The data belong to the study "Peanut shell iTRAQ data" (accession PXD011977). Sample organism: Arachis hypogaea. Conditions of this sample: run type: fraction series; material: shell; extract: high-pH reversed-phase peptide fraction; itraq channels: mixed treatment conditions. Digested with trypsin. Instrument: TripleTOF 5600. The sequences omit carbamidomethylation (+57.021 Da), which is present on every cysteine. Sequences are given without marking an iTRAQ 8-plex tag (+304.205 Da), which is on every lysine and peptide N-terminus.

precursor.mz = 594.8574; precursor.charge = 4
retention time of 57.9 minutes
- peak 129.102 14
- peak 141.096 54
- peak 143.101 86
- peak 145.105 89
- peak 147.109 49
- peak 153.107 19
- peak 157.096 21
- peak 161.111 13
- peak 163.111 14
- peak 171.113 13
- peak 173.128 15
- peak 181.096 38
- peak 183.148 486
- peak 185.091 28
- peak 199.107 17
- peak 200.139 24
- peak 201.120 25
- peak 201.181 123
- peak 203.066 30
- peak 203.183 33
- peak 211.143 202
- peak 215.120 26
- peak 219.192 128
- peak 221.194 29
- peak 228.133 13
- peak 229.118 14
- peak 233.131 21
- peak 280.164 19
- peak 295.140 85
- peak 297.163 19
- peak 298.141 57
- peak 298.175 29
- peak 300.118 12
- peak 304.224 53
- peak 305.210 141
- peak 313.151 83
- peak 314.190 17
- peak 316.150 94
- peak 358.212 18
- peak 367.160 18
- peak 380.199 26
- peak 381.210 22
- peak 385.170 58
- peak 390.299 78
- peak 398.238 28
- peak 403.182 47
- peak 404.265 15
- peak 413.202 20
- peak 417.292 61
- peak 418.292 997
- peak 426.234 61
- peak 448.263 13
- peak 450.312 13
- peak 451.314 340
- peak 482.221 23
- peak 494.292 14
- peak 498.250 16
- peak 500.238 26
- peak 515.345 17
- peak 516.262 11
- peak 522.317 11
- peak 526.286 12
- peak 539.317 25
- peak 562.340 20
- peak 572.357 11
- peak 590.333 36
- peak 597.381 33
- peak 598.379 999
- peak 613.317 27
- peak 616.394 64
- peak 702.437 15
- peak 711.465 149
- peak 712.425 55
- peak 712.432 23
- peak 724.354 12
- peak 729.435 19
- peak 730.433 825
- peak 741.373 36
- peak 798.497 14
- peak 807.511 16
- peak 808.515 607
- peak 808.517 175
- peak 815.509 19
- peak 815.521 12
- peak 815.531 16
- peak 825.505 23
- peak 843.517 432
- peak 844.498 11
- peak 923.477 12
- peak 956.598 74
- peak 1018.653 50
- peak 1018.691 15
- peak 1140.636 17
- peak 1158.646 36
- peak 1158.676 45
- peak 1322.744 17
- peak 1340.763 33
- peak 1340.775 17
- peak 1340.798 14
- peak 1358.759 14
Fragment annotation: int(SP-CO) at 157.096 | int(PT-CO) at 171.113 | int(LS-CO) at 173.128 | int(PT-H2O) at 181.096 | int(PI-CO) at 183.148 | int(SP) at 185.091 | int(PT) at 199.107 | int(NI-CO) at 200.139 | int(LS) at 201.120 | int(SD) at 203.066 | int(PI) at 211.143 | int(NI) at 228.133 | int(DL) at 229.118 | int(LSP-H2O) at 280.164 | int(LSP) at 298.175 | intact tag at 305.210 | int(LSD) at 316.150 | int(PLF) at 358.212 | a1 at 390.299 | int(SDLS) at 403.182 | int(DLSP) at 413.202 | b1 at 418.292 | int(PTNI) at 426.234 | y1 at 451.314 | b2 at 515.345 | int(PTNIL) at 539.317 | y2 at 598.379 | b3 at 616.394 | a4 at 702.437 | y3 at 711.465 | b4-H2O at 712.425 | b4 at 730.433 | y4 at 808.517 | a5 at 815.521 | b5-H2O at 825.505 | b5 at 843.517 | b6 at 956.598 | y6 at 1018.653 | b10-H2O at 1340.763 | b10 at 1358.759
Putative peptide: LPTNILSDLSPIPLFK
Confidence: 99%
PTMs: only the fixed ones; Precursor error: -12.0 ppm; Intensity explained: 70%; Measured neutral mass: 2375.400 Da